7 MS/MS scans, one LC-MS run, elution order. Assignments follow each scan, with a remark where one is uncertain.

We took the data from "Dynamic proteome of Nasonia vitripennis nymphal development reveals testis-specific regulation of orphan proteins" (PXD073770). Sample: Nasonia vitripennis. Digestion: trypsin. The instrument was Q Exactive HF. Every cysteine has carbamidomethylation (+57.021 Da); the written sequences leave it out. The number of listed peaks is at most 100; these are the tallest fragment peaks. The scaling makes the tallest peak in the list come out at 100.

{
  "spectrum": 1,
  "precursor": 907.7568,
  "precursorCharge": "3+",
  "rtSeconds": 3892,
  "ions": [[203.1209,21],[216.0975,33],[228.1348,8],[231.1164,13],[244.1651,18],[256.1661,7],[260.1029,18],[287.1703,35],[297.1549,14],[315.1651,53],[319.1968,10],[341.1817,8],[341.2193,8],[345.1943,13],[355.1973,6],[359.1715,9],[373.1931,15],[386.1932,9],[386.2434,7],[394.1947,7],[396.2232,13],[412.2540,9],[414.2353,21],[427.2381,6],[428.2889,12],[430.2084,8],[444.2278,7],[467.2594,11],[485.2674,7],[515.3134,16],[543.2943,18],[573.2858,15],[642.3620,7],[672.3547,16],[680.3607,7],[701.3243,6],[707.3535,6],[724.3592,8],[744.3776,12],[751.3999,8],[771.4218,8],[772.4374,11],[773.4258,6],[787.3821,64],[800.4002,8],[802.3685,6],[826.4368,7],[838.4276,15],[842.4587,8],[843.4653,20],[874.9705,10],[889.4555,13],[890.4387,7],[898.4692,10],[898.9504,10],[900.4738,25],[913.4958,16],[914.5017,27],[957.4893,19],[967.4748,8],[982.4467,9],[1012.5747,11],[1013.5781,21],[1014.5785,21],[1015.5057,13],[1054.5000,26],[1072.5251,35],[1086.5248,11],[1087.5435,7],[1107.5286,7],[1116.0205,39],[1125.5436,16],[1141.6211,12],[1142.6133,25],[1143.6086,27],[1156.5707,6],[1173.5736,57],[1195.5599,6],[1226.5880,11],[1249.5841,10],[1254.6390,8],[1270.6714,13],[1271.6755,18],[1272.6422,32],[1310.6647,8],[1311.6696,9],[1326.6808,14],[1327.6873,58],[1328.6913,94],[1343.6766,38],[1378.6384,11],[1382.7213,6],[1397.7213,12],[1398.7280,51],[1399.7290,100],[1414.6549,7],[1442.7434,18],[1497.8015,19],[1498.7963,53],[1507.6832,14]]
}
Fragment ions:
- 787.3821: y6
- 394.1947: y6++
- 900.4738: y7 +L
- 957.4893: y8 +G
- 1086.5248: y9 +E
- 1249.5841: y10 +Y
- 1378.6384: y11 +E
- 1507.6832: y12 +E
- 1116.0205: y19++
- 231.1164: b2 +VM
- 1195.5599: b12-H2O
- 203.1209: a2
Call: VMTGTPGDQLNVEEYEGLPQYSHR at M+1
Match probability: 0.85
Also possible: other (prob. 0.15)
Mods: none; Calculated monoisotopic mass: 2719.2548 Da; Backbone bonds with an ion: 9 of 23; Observed mass: 2720.249 Da (M+1 peak); Order not shown by the fragments: V1-M2, T3-T5, P6-V12, P19-R24

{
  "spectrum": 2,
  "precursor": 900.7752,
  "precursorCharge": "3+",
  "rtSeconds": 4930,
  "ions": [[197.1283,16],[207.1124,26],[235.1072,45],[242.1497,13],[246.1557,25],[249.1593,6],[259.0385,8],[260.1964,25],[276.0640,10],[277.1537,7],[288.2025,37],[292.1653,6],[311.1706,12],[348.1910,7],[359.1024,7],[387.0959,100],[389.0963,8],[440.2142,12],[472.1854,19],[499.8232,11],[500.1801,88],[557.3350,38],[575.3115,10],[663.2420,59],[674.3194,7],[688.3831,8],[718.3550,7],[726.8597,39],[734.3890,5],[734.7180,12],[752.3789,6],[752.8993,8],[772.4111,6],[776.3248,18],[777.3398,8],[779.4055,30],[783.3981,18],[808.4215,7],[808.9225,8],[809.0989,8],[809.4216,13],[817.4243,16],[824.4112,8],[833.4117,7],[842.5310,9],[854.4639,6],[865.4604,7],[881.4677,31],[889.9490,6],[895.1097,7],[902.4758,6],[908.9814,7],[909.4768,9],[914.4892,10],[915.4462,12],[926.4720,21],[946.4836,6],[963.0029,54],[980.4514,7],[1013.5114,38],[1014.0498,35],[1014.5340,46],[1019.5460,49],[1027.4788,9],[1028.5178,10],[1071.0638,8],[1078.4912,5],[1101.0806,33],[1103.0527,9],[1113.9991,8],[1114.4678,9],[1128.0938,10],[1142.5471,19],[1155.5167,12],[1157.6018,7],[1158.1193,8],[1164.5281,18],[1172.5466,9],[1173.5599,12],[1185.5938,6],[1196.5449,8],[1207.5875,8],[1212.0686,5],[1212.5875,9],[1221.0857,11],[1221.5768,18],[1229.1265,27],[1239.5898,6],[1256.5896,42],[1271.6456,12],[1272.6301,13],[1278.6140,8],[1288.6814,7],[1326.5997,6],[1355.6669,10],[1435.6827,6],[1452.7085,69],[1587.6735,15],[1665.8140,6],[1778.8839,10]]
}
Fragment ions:
- 260.1964: y2 +LK
- 842.5310: y8
- 499.8232: y9++ +R
- 557.3350: y10++ +D
- 688.3831: y12++ +FD
- 752.8993: y13++ +E
- 817.4243: y14++ +E
- 881.4677: y15++ +K
- 963.0029: y16++ +Y
- 1019.5460: y17++ +L
- 1101.0806: y18++ +Y
- 1157.6018: y19++ +L
- 276.0640: b2 +CD
- 387.0959: b3 +Q(-nh3)
- 500.1801: b4 +L
- 663.2420: b5 +Y
- 776.3248: b6 +L
- 1196.5449: b9 +YKE
- 1587.6735: b12 +EFD
- 1078.4912: b17++
- 1113.9991: b18++ +A
- 1164.5281: b19++ +T
- 1221.0857: b20++ +L
- 808.4215: y14-H2O++
- 808.9225: y14-NH3++
- 1155.5167: b19-H2O++
- 1212.0686: b20-H2O++
- 359.1024: a3
- 472.1854: a4
- 895.1097: parent-NH3+++
- 249.1593: internal LY-CO
- 277.1537: internal LY
- 292.1653: internal YK
- 440.2142: internal YLY
- 809.4216: y14-NH3++ iso1
- 1221.5768: b20++ iso1
Call: CDQ(-nh3)LYLYKEEFDDRPTVATLLK
Match probability: 0.75
Also possible: other (prob. 0.25)
Observed mass: 2699.304 Da

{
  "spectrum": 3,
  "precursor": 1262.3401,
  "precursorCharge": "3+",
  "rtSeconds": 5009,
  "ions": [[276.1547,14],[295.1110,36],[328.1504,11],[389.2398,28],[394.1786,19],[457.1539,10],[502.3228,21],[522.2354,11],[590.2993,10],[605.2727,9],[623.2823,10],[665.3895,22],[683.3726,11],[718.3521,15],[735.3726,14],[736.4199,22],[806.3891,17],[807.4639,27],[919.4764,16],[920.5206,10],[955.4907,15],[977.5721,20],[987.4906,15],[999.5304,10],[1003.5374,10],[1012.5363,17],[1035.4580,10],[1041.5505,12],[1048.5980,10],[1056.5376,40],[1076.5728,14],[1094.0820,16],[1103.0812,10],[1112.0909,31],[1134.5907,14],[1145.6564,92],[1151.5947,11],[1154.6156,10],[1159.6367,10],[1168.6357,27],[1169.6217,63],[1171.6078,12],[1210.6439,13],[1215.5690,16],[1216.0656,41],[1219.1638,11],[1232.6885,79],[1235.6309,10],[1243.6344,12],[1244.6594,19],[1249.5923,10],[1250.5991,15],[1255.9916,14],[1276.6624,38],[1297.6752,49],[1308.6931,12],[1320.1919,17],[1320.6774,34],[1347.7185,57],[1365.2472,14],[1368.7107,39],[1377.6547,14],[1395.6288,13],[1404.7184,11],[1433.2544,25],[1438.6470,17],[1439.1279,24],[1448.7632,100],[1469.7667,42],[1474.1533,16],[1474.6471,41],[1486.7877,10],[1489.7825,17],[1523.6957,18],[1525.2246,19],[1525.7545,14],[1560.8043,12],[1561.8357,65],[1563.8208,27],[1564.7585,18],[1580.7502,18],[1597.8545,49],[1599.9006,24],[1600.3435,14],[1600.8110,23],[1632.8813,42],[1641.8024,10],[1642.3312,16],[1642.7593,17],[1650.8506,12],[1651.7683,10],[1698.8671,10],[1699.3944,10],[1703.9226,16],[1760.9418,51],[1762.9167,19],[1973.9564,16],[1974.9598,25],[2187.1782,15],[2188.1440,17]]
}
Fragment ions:
- 276.1547: y2 +EK
- 389.2398: y3 +L
- 502.3228: y4 +I
- 665.3895: y5 +Y
- 736.4199: y6 +A
- 807.4639: y7 +A
- 977.5721: y9 +GL
- 1048.5980: y10 +A
- 1145.6564: y11 +P
- 1232.6885: y12 +S
- 1347.7185: y13 +D
- 1448.7632: y14 +T
- 1561.8357: y15 +L
- 1632.8813: y16 +A
- 1703.9226: y17 +A
- 1760.9418: y18 +G
- 2187.1782: y22
- 1094.0820: y22++
- 1433.2544: y28++
- 806.3891: b7
- 919.4764: b8 +L
- 1056.5376: b9 +H
- 1169.6217: b10 +I
- 1297.6752: b11 +Q
- 1368.7107: b12 +A
- 1469.7667: b13 +T
- 735.3726: b13++
- 1597.8545: b14 +K
- 1012.5363: b18++
- 1076.5728: b20++ +GA
- 1112.0909: b21++ +A
- 1168.6357: b22++ +L
- 1219.1638: b23++ +T
- 1276.6624: b24++ +D
- 1320.1919: b25++ +S
- 1151.5947: b10-H2O
- 1003.5374: b18-H2O++
- 1103.0812: b21-H2O++
- 1159.6367: b22-H2O++
- 1210.6439: b23-NH3++
- 1255.9916: parent-H2O+++
- 328.1504: internal PET
Call: LIEETGYLHIQATKPETVGAALTDSPAGLAAYILEK at M+1
Match probability: 0.99
Mods: none; Calculated monoisotopic mass: 3782.9982 Da; Backbone bonds with an ion: 24 of 35; Observed mass: 3783.998 Da (M+1 peak); Order not shown by the fragments: L1-Y7, P15-V18, G28-L29, E35-K36

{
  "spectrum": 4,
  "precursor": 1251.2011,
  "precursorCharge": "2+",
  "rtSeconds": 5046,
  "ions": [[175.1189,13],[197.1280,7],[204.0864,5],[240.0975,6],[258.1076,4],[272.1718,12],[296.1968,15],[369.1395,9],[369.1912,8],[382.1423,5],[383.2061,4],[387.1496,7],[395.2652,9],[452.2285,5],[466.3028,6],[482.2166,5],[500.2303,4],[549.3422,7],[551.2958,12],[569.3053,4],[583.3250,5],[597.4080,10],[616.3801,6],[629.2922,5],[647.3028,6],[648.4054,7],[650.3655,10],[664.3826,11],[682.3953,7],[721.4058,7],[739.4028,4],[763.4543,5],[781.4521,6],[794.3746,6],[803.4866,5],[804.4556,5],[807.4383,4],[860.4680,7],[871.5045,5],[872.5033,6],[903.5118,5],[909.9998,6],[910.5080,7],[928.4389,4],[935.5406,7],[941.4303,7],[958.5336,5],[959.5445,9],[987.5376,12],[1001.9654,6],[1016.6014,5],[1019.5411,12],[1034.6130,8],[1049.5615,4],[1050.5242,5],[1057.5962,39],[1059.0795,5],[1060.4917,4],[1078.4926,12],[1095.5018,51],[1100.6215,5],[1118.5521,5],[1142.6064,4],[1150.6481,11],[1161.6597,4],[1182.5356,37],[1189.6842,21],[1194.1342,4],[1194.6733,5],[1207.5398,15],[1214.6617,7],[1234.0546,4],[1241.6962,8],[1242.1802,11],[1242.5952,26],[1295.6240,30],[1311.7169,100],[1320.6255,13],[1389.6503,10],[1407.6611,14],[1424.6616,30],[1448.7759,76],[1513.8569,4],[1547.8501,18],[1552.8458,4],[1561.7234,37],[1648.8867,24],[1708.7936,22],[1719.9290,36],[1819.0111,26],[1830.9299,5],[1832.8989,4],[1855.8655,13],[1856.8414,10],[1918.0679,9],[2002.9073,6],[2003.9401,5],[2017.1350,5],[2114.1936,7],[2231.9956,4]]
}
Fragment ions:
- 175.1189: y1 +R
- 616.3801: y6
- 987.5376: y10
- 1100.6215: y11 +L
- 1214.6617: y12 +N
- 1311.7169: y13 +P
- 1448.7759: y14 +H
- 1547.8501: y15 +V
- 1648.8867: y16 +T
- 1719.9290: y17 +A
- 860.4680: y17++
- 1819.0111: y18 +V
- 909.9998: y18++
- 1918.0679: y19 +V
- 959.5445: y19++
- 2017.1350: y20 +V
- 2114.1936: y21 +P
- 1057.5962: y21++
- 1150.6481: y22++ +W
- 1194.1342: y23++ +S
- 583.3250: b5
- 682.3953: b6 +V
- 781.4521: b7 +V
- 1189.6842: b11
- 1513.8569: b14 +PNL
- 369.1912: b3-H2O
- 664.3826: b6-H2O
- 763.4543: b7-H2O
- 935.5406: b9-H2O
- 1034.6130: b10-H2O
- 1552.8458: b15-H2O
- 1241.6962: parent-H2O++
- 1242.1802: parent-NH3++
- 197.1280: internal PV
- 296.1968: internal PVV
- 383.2061: internal WPV
- 395.2652: internal PVVV
- 466.3028: internal PVVVA
- 910.5080: y18++ iso1
Call: ISWPVVVATVHPNLGGWAGGIITR at M+1
Match probability: 0.99
Mods: none; Calculated monoisotopic mass: 2499.3750 Da; Backbone bonds with an ion: 16 of 23; Observed mass: 2500.388 Da (M+1 peak); Order not shown by the fragments: G15-A18, G19-T23

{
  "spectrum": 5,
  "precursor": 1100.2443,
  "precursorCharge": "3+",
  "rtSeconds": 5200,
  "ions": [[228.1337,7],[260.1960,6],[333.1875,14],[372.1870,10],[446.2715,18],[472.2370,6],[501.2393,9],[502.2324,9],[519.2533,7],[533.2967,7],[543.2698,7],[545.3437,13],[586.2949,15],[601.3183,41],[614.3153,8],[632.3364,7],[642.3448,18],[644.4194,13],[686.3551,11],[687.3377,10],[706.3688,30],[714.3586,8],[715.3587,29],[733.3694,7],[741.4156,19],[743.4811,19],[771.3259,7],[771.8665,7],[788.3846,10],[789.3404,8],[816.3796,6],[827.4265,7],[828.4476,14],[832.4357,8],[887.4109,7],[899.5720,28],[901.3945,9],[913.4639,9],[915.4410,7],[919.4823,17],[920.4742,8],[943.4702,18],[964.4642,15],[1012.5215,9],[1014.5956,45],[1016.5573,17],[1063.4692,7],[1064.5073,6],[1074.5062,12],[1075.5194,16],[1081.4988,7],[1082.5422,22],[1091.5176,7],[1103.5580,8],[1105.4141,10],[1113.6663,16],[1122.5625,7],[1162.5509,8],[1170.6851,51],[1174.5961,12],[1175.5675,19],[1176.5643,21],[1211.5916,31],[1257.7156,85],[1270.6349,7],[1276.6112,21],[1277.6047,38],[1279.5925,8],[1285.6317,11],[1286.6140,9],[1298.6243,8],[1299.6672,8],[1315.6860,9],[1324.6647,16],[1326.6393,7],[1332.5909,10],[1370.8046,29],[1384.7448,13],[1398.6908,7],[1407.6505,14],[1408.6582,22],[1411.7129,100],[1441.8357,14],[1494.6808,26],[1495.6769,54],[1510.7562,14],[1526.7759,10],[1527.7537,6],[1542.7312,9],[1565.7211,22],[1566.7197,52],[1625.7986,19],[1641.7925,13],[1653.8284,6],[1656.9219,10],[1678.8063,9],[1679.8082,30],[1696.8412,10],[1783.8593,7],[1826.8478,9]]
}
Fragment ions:
- 333.1875: y3 +GTR
- 446.2715: y4 +L
- 545.3437: y5 +V
- 743.4811: y7 +VV
- 899.5720: y9 +GV
- 1014.5956: y10 +D
- 1113.6663: y11 +V
- 1170.6851: y12 +G
- 1257.7156: y13 +S
- 1370.8046: y14 +I
- 1441.8357: y15 +A
- 1656.9219: y17 +SQ
- 472.2370: b4
- 543.2698: b5 +A
- 642.3448: b6 +V
- 741.4156: b7 +V
- 913.4639: b9 +GD
- 1012.5215: b10 +V
- 614.3153: b12++ +TN
- 1542.7312: b15 +ADE
- 771.8665: b15++
- 1641.7925: b16 +V
- 964.4642: b19++ +SQA
- 1064.5073: b21++ +IS
- 1270.6349: y26-NH3++
Call: DKVEAVVGDVTNADEVSQAISGVDGVVVVLGTR at M+1
Match probability: 0.99
Mods: none; Calculated monoisotopic mass: 3296.7100 Da; Backbone bonds with an ion: 20 of 32; Observed mass: 3297.711 Da (M+1 peak); Order not shown by the fragments: D1-E4, G8-D9, T11-N12, A13-E15, S17-Q18, G25-V26, G31-R33

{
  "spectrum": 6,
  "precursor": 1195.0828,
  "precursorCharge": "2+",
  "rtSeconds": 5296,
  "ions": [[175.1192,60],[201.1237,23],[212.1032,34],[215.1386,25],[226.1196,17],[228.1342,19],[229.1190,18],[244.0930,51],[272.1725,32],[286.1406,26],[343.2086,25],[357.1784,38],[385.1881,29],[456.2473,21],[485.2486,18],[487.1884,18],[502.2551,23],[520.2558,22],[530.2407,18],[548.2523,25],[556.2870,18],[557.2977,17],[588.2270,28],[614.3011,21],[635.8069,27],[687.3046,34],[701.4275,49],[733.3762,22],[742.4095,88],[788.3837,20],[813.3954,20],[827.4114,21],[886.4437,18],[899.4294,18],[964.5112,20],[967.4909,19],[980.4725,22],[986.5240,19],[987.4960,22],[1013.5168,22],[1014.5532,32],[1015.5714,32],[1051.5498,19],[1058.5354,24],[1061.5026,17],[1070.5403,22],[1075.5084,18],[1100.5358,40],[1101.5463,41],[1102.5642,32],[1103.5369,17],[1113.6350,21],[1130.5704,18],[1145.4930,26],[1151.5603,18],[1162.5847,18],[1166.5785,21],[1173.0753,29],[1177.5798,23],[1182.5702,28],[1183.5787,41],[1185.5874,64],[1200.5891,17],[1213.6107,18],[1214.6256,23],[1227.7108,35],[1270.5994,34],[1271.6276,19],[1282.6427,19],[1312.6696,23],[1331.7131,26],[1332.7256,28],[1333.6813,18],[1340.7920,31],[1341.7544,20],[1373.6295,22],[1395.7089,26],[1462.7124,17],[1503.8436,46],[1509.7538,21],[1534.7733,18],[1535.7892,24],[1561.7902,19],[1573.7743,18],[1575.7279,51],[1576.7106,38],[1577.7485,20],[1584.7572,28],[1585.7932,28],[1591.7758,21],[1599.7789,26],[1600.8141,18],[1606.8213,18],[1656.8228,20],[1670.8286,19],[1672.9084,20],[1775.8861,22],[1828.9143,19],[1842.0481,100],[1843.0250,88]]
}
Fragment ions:
- 175.1192: y1 +R
- 272.1725: y2 +P
- 343.2086: y3 +A
- 733.3762: y6 +GFW
- 967.4909: y8 +YA
- 1282.6427: y11 +VSQ(deam)
- 1395.7089: y12 +L
- 1599.7789: y14 +GM(ox)
- 1670.8286: y15 +A
- 788.3837: b8
Call: TNTLESAAGM(ox)LVSQ(deam)YAGFWAPR at M+2
Match probability: 0.35
Also possible: LSSIGLEGGGAAGGDVASGPRSSSGSR (prob. 0.05); TNTLESAAGM(ox)LVSQYAGFWAPR at M+3 (prob. 0.05); other (prob. 0.55)
Observed mass: 2388.151 Da (M+2 peak)

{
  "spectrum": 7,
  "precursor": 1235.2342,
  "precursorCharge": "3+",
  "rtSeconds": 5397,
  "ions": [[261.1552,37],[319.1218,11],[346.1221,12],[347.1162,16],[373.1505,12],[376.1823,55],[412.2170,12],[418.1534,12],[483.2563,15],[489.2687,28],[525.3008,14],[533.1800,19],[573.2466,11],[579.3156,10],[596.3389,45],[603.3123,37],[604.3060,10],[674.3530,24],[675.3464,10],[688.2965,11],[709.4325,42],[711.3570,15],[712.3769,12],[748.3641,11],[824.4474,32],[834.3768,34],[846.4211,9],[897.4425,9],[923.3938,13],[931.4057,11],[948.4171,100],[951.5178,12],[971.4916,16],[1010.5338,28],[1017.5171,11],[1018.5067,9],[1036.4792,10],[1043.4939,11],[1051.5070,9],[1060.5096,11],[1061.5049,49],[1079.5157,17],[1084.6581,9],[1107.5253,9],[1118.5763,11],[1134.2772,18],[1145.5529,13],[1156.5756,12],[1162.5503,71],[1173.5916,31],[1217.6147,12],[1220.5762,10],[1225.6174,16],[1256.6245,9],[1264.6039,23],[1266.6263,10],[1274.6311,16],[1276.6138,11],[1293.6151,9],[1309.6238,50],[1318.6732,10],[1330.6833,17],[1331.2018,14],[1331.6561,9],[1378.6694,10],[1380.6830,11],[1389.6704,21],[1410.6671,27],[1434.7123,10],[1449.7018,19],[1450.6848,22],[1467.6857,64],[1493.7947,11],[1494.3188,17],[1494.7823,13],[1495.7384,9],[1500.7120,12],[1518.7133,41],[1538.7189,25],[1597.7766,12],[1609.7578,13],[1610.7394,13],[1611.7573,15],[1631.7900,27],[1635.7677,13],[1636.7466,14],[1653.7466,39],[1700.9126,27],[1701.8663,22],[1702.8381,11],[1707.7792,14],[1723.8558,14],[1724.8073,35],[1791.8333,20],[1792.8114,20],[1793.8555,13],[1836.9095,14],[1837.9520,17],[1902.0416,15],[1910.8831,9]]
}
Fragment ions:
- 261.1552: y2 +NK
- 376.1823: y3 +D
- 489.2687: y4 +I
- 603.3123: y5 +N
- 674.3530: y6 +A
- 834.3768: y7 +C
- 948.4171: y8 +N
- 1061.5049: y9 +I
- 1162.5503: y10 +T
- 1309.6238: y11 +F
- 1410.6671: y12 +T
- 1467.6857: y13 +G
- 1538.7189: y14 +A
- 1653.7466: y15 +D
- 1724.8073: y16 +A
- 1910.8831: y17 +W
- 412.2170: b4
- 525.3008: b5 +L
- 596.3389: b6 +A
- 709.4325: b7 +I
- 824.4474: b8 +D
- 1010.5338: b9 +W
- 1173.5916: b10 +Y
- 1274.6311: b11 +T
- 1389.6704: b12 +D
- 1518.7133: b13 +E
- 1631.7900: b14 +L
- 1791.8333: b15 +C
- 931.4057: y8-NH3
- 1043.4939: y9-H2O
- 1449.7018: y13-H2O
- 1450.6848: y13-NH3
- 1635.7677: y15-H2O
- 1636.7466: y15-NH3
- 1707.7792: y16-NH3
- 579.3156: b6-NH3
- 1156.5756: b10-NH3
- 1256.6245: b11-H2O
- 1500.7120: b13-H2O
- 319.1218: internal CW-CO
- 346.1221: internal TDE
- 347.1162: internal CW
- 373.1505: internal WAD
- 418.1534: internal CWA
- 483.2563: internal PNSLA
- 533.1800: internal CWAD
Call: LPNSLAIDWYTDELCWADAGTFTINCANIDNK at M+2
Match probability: 0.99
Mods: only the fixed ones; Calculated monoisotopic mass: 3700.6814 Da; Backbone bonds with an ion: 27 of 31; Observed mass: 3702.681 Da (M+2 peak); Order not shown by the fragments: L1-S4, N31-K32